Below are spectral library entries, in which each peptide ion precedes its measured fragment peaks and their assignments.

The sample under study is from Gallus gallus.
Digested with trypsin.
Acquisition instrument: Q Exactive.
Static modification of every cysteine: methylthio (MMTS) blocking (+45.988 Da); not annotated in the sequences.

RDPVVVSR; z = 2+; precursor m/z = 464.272
102.053		5
110.072		8
112.087		17 = immonium R-NH3
115.085		14
120.081		9
130.079		15
136.076		3
143.088		6
147.110		13
158.091		12 = y1-NH3
167.065		3
169.123		5
171.138		2
175.119		54 = y1
183.121		11
187.087		3
195.075		2
197.128		9 = internal PV
200.147		5
213.089		12 = internal DP
227.114		13
242.150		2
245.125		18 = y2-NH3
255.113		20
258.116		2
262.148		6 = y2
272.138		75 = b2
274.669		2
283.170		4
296.197		8 = internal PVV
344.187		6
420.711		3
443.261		2 = y4-NH3
446.754		4
455.760		57 = precursor-NH3++
460.288		8 = y4
468.256		13 = b4
513.314		4
539.331		7 = a5
550.301		5 = b5-NH3
560.291		8
567.326		26 = b5
576.277		2
613.331		14
629.326		5
638.398		15 = y6-H2O
656.409		100 = y6
661.306		2
666.393		15 = b6
686.346		13
708.408		2
712.402		5
725.430		6 = a7
753.425		12 = b7
771.437		17 = y7
783.434		4
787.393		7
868.489		7
Posterior probability: 99%

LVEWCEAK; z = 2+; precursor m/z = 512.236
101.078		7
102.058		9
104.053		4
110.072		18
115.087		2
120.081		68
122.008		14
124.005		3
129.097		29
130.075		23
132.081		9
136.076		37
147.113		18 = y1
157.099		7
159.095		49
170.063		33
173.118		5
175.119		16
183.137		9
185.163		100 = a2
187.110		12
199.127		7
201.119		14
213.148		27
218.150		23 = y2
223.124		6
227.176		2
229.118		5
233.165		10
240.099		3
249.155		18
270.123		7
277.155		7
279.048		13
288.135		8
298.118		8
308.128		8
316.129		9
329.182		10 = y3-H2O
347.193		11 = y3
350.085		6 = internal CEA
356.672		5
357.175		6
368.195		4
374.208		5
412.203		9
447.114		8
465.136		11
478.228		10
482.236		7
496.191		21 = y4
682.269		18 = y5
712.336		9
735.377		5
742.382		6
793.304		12 = y6-H2O
811.312		32 = y6
839.432		16
910.374		9 = y7
Posterior probability: 99%

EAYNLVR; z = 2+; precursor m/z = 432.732
102.055		8 = a1
110.070		6
116.071		3
120.081		17
129.100		15
130.082		6
136.076		100 = immonium Y
141.089		6
143.107		2
147.101		9
155.082		16
157.132		15
159.090		3
169.114		3
173.106		27
175.119		29 = y1
183.089		11
185.140		11
187.106		8
197.129		3
201.099		14
204.134		12
207.113		5 = internal AY-CO
213.141		2
215.138		2
226.131		3
228.134		2 = internal NL
235.108		3 = internal AY
244.159		4
251.108		4
257.160		5 = y2-NH3
261.087		2
272.128		6
274.187		14 = y2
277.656		5
278.121		10
283.145		6
286.152		3
317.216		9
346.151		4
364.151		5 = b3
387.269		17 = y3
397.257		2
407.195		3
415.182		5
435.187		3
447.258		2
457.252		7
480.283		3
484.288		14 = y4-NH3
501.315		35 = y4
512.283		6
520.273		1
551.325		4
554.306		13
618.335		3
645.340		2
647.346		6 = y5-NH3
662.352		2
664.377		22 = y5
675.345		3
680.359		7
735.415		5 = y6
751.399		10
Posterior probability: 99%

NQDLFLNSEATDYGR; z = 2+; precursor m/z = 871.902
104.053		5
110.072		12
115.059		9
120.081		25 = immonium F
129.098		13
132.077		36
136.076		6 = immonium Y
147.110		11
159.091		4
175.119		20 = y1
185.107		6
191.118		6
202.075		4
209.055		9
215.121		7
219.113		7
226.085		30 = b2-NH3
229.118		6 = internal DL
232.142		14 = y2
243.109		66 = b2
246.092		4
262.119		4
272.110		5
282.072		3
288.203		18
299.099		5
303.112		5
315.166		4 = internal LNS
324.098		19
331.197		13
341.109		27 = b3-NH3
358.136		88 = b3
376.185		5 = internal DLF
395.202		62 = y3
402.177		6
409.172		4
426.197		6
443.225		9 = a4
454.192		15 = b4-NH3
471.220		28 = b4
485.310		4
510.232		8 = y4
573.268		6
590.291		5 = a5
611.281		12 = y5
618.285		8 = b5
682.315		22 = y6
742.424		60
784.408		11
811.362		21 = y7
842.486		14
861.436		21
898.388		41 = y8
955.478		10
995.413		15 = y9-NH3
1012.434		88 = y9
1092.546		12
1108.489		11 = y10-NH3
1125.518		99 = y10
1206.554		5
1255.554		11 = y11-NH3
1272.587		100 = y11
1385.668		32 = y12
1500.695		49 = y13
Posterior probability: 99%

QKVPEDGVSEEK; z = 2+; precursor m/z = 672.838
102.052		3
110.072		9
129.102		72 = y1-H2O
147.113		13 = y1
175.119		12
183.149		3
195.104		4
199.108		2
222.123		10
228.171		7 = internal KV
240.135		36 = b2-NH3
244.151		5
260.198		4
272.168		14
276.155		7 = y2
286.139		5
290.147		4
311.209		3
321.190		9
339.202		23 = b3-NH3
342.128		4 = internal PED
356.229		35 = b3
359.192		8
399.206		4
414.177		18
458.235		4
471.266		6
495.227		14 = y9++
517.164		21
527.243		7
613.223		8
623.306		14
645.346		6
648.320		13 = y6
655.275		23
658.040		29
663.830		31 = precursor-H2O++
747.329		13
763.347		8 = y7
843.337		4
875.385		13
884.434		6
971.431		7 = y9-H2O
989.444		100 = y9
1070.503		9 = y10-H2O
1088.510		19 = y10
1117.508		28
Posterior probability: 99%